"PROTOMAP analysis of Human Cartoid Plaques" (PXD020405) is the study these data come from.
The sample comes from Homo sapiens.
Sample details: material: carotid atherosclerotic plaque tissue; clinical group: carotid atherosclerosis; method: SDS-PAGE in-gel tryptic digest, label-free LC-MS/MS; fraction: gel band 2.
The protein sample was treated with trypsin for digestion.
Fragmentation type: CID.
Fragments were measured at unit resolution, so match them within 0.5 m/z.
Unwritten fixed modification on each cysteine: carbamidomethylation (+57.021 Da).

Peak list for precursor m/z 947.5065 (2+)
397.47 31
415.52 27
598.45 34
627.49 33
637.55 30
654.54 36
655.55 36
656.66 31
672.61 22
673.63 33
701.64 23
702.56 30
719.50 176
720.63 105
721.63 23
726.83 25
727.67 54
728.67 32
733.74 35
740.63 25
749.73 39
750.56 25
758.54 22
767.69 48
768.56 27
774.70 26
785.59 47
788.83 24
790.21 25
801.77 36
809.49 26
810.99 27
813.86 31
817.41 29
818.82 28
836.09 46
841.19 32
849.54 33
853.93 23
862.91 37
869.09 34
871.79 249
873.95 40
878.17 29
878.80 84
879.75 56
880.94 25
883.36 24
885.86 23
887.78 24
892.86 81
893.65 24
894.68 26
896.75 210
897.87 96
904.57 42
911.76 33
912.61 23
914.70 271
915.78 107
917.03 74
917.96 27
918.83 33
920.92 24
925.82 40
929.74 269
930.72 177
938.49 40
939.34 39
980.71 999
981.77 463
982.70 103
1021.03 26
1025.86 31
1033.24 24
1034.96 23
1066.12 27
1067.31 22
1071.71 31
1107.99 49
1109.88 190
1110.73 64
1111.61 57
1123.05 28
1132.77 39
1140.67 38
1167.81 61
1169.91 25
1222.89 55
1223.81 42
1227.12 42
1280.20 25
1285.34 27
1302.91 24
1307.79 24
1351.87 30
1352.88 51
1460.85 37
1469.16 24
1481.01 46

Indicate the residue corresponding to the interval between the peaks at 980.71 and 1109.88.
The residue mass of glutamate (E) is 129.04, which matches the gap of 129.17.

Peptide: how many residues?
Its length is 16 residues.

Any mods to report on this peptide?
Negative.

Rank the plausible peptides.
STIIQELEPGVEYFIR
Assignment confidence: 99%

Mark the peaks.
* 598.45 = y4
* 727.67 = y5
* 980.71 = y8
* 1109.88 = y9
* 1222.89 = y10
* 1351.87 = y11
* 415.52 = b4
* 672.61 = b6
* 785.59 = b7
* 914.70 = b8
* 1167.81 = b11
* 397.47 = b4-H2O
* 654.54 = b6-H2O
* 767.69 = b7-H2O
* 896.75 = b8-H2O
* 728.67 = y5 M+1
* 897.87 = b8-H2O M+1
* 915.78 = b8 M+1
* 981.77 = y8 M+1
* 1110.73 = y9 M+1
* 1223.81 = y10 M+1

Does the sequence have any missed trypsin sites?
No site was missed.